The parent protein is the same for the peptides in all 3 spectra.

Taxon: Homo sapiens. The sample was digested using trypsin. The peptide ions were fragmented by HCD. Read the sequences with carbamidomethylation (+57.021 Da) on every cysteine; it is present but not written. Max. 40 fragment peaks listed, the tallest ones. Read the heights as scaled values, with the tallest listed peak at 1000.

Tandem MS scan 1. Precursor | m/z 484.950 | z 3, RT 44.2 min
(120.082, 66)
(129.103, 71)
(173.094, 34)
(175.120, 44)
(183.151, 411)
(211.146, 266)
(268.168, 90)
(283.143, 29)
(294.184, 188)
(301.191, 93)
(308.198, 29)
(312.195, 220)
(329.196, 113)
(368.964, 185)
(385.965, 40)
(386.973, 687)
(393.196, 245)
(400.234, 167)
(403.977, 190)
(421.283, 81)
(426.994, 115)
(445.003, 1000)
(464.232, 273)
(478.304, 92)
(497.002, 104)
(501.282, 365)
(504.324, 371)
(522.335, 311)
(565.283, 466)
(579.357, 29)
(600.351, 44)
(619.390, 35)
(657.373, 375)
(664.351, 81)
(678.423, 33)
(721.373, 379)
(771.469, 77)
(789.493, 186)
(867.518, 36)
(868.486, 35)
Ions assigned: 175.120 y1; 393.196 y3; 464.232 y4; 565.283 y5; 283.143 y5(2+); 664.351 y6; 721.373 y7; 211.146 b2; 308.198 b3; 421.283 b4; 522.335 b5; 619.390 b6; 789.493 b8; 329.196 y3-CH4SO; 400.234 y4-CH4SO; 501.282 y5-CH4SO; 600.351 y6-CH4SO; 657.373 y7-CH4SO; 867.518 y9-CH4SO; 504.324 b5-H2O; 183.151 a2; 173.094 int(TA); 268.168 int(PIG); 294.184 int(PIT-H2O); 312.195 int(PIT); 579.357 int(PITPIG)
Proposed sequence: PLPITPIGVTAAM[Oxidation]R, 0.99

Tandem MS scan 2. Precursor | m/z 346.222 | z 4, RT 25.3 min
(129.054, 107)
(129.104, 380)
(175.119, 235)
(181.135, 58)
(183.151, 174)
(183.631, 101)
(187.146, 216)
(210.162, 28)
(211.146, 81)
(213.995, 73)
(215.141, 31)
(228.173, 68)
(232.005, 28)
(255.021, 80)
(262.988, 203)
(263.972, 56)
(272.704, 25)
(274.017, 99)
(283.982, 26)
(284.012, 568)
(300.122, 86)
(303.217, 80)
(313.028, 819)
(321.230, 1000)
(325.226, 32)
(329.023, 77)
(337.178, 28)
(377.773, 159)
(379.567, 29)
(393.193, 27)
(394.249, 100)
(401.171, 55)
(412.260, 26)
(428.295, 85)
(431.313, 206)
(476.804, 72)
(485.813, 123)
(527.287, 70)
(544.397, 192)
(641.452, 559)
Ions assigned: 175.119 y1; 303.217 y2; 431.313 y3; 544.397 y4; 272.704 y4(2+); 641.452 y5; 321.230 y5(2+); 377.773 y6(2+); 428.295 y7(2+); 485.813 y8(2+); 228.173 b2; 325.226 b3; 412.260 b4; 527.287 b5; 476.804 y8-H2O(2+); 210.162 b2-H2O; 211.146 b2-NH3; 394.249 b4-H2O; 187.146 int(TL-CO); 215.141 int(TL); 300.122 int(PSD); 401.171 int(PSDT)
Proposed sequence: KVPSDTLPLKKR, 0.99

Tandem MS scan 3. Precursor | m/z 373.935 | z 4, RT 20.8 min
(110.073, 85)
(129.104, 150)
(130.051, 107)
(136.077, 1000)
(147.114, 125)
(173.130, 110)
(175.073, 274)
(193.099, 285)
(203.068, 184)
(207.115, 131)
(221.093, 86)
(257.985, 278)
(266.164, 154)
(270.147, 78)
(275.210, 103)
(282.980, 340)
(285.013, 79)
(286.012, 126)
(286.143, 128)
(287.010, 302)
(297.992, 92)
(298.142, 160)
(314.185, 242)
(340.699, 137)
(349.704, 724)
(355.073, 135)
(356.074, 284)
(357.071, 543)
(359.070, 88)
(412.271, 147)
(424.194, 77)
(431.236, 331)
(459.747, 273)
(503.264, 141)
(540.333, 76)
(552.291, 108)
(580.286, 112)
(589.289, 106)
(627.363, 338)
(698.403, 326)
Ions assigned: 147.114 y1; 275.210 y2; 412.271 y3; 540.333 y4; 627.363 y5; 314.185 y5(2+); 698.403 y6; 349.704 y6(2+); 431.236 y7(2+); 459.747 y8(2+); 503.264 y9(2+); 589.289 y11(2+); 203.068 b2; 129.104 y1-H2O; 340.699 y6-H2O(2+); 580.286 y11-H2O(2+); 298.142 b3-H2O; 175.073 a2; 193.099 int(GY-CO); 221.093 int(GY); 266.164 int(HK); 286.143 int(LGD); 424.194 int(ASQH); 110.073 immonium H; 136.077 immonium Y
Proposed sequence: DSLGDSGYASQHKK, 0.99

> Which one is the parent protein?
Forkhead box protein N3 (FOXN3, O00409).

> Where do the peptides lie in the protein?
PLPITPIGVTAAMR (293-306), DSLGDSGYASQHKK (407-420), KVPSDTLPLKKR (429-440).

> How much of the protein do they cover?
The coverage comes to 40 of 490 residues, or 8%.